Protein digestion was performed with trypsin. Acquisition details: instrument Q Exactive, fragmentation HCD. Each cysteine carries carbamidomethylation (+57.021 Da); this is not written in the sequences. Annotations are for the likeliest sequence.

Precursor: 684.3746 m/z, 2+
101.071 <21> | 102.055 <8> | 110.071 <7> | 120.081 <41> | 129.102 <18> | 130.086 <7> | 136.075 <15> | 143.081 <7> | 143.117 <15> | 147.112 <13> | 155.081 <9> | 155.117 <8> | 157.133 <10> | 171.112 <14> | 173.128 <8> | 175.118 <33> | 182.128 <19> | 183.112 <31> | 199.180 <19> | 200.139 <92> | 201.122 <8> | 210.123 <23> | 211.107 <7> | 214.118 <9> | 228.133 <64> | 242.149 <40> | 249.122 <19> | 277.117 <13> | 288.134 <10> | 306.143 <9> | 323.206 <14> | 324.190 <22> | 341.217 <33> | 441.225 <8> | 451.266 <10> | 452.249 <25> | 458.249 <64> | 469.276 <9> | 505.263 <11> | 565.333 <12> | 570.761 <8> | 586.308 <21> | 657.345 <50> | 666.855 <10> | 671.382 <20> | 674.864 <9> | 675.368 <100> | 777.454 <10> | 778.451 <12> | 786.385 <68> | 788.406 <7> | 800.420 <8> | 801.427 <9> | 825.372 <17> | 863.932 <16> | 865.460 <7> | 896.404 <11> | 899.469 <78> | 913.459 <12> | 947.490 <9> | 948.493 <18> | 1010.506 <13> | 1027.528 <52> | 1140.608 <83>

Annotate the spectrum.
- a1, 101.071
- imm. E, 102.055
- y1, 175.118
- a2, 200.139
- b2-H2O, 210.123
- b2-NH3, 211.107
- b2, 228.133
- internal LQ, 242.149
- b3-H2O, 323.206
- b3-NH3, 324.190
- b3, 341.217
- y3-NH3, 441.225
- b4-H2O, 451.266
- b4-NH3, 452.249
- y3, 458.249
- b4, 469.276
- y8-H2O²⁺, 505.263
- b5-NH3, 565.333
- y4, 586.308
- y5, 657.345
- p-H2O²⁺, 675.368
- y6, 786.385
- y7, 899.469
- y8-NH3, 1010.506
- y8, 1027.528
- y9, 1140.608

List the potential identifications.
QVLQLEAQPWR [0.99]

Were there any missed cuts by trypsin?
Zero.

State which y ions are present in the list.
y1, y3, y4, y5, y6, y7, y8 and y9.

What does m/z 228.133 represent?
The signal at m/z 228.133 corresponds to b2, namely the first 2 residues (QV), charge 1+.